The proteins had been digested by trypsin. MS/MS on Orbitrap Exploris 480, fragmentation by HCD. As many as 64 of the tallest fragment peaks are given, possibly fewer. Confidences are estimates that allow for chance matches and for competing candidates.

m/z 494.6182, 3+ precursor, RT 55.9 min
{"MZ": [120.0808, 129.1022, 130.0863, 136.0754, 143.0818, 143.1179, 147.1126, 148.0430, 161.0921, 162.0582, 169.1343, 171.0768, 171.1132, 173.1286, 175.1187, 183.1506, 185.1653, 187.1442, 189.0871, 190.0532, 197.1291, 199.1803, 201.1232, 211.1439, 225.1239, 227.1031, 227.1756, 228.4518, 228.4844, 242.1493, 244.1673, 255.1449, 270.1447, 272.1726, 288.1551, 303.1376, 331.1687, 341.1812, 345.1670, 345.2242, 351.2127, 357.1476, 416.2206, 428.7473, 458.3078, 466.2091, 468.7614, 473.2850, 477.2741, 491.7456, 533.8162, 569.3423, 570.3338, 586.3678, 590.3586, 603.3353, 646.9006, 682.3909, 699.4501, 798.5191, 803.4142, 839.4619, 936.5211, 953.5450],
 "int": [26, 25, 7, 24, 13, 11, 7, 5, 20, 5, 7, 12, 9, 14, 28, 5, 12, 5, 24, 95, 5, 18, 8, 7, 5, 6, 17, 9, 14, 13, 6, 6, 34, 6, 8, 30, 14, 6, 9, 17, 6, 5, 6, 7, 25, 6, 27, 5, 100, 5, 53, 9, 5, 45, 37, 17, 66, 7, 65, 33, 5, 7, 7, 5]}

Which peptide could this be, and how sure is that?
(+42.01)-M(+15.99)LLLPPRPPHPR - 0.99

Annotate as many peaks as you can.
{"y1": 175.1187, "y2": 272.1726, "y5": 603.3353, "y7^2": 428.7473, "y8": 953.5450, "y8^2": 477.2741, "y9^2": 533.8162, "y10^2": 590.3586, "y11^2": 646.9006, "b1": 190.0532, "b2": 303.1376, "b3": 416.2206, "y2-17": 255.1449, "y7-17": 839.4619, "y8-17": 936.5211, "y8-17^2": 468.7614, "a1": 162.0582, "prec-64^3": 473.2850, "internal LP-28": 183.1506, "internal LL-28": 199.1803, "internal LP": 211.1439, "internal LL": 227.1756, "internal PPR": 351.2127}
Further peaks fit a co-eluting peptide: STVLQLGIR (2+), giving b2 189.0871, b3 288.1551, y3 345.2242, y4 458.3078, y5 586.3678, y6 699.4501, y7 798.5191